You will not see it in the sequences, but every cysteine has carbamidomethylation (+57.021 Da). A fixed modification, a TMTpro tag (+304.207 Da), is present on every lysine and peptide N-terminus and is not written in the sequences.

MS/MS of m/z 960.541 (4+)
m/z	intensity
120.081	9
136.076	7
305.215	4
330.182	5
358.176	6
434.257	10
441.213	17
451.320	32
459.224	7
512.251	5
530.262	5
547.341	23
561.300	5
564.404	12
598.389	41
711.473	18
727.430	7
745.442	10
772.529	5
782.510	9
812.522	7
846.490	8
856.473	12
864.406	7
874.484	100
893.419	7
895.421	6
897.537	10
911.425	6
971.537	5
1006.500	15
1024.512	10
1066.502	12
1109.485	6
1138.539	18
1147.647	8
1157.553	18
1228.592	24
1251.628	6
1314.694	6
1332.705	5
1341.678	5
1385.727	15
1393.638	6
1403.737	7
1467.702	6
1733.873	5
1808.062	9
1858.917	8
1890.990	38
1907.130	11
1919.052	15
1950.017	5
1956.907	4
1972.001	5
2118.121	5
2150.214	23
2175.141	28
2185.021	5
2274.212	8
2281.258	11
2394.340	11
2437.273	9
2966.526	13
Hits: {"IQLINNM(ox)LDKVNEMIIGGGMAFTFLK": 0.90}
Modifications: oxidation on M7 | Calculated mass: 3838.1381 Da | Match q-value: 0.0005 | Species: Rattus norvegicus | Neutral mass: 3838.135 Da | Residues whose order the peaks leave open: I1-I4, N5-M7, L8-K10, N12-E13, I16-F22
Labelled peaks: imm. F (120.081), intact tag (305.215), y1 (451.320), y2 (564.404), y3 (711.473), b4 (772.529), y4 (812.522), b7 (1147.647), b10 (1808.062), b11 (1907.130), b13 (2150.214), b14 (2281.258), b15 (2394.340)
Apparently also in the isolation window: MEQMSLMALADTIATTSTDIGESR (3+), giving y5 (561.300), y8 (864.406), b5 (911.425), b6 (1024.512), y10 (1066.502)

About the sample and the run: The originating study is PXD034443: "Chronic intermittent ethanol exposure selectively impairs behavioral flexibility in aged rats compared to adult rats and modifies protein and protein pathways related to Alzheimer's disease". Biological source: Rattus norvegicus. Conditions of this sample: material: hippocampus; time: aged (70 weeks old at start); tmt mix: ethanol gavage and water gavage rats; fraction: 4. Digestion: trypsin. Instrument = Q Exactive HF.